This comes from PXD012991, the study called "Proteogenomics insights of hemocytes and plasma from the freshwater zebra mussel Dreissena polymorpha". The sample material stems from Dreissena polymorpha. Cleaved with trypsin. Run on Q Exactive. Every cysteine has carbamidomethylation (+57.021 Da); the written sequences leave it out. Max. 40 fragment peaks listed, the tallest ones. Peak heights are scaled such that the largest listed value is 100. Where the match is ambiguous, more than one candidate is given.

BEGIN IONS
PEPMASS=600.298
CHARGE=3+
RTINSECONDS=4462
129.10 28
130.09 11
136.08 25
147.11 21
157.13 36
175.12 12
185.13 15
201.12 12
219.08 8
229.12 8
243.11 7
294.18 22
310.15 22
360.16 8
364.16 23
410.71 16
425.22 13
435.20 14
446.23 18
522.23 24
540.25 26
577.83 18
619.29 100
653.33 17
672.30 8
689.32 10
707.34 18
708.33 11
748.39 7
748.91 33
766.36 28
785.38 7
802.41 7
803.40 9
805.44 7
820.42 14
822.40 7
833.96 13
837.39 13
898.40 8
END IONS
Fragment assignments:
129.10 → y1-H2O
130.09 → y1-NH3
147.11 → y1
157.13 → int. LA-CO
185.13 → int. LA
310.15 → y6++
364.16 → y3
410.71 → b7++
435.20 → y4
446.23 → b8++
522.23 → y5
619.29 → y6
689.32 → b6-H2O
707.34 → b6
766.36 → y7
802.41 → b7-H2O
803.40 → b7-NH3
820.42 → b7
837.39 → y8
Call: TGK[+43.0058]ETFLAAAFPSACGK [0.55]; or [+43.0058]-TGKETFLAAAFPSACGK [0.30]; or another sequence or form [0.15]
Source protein: phosphoenolpyruvate carboxykinase (GTP) (DPMN_174514, A0A9D4E6I1)
Position in protein: 295-311
Organism: Dreissena polymorpha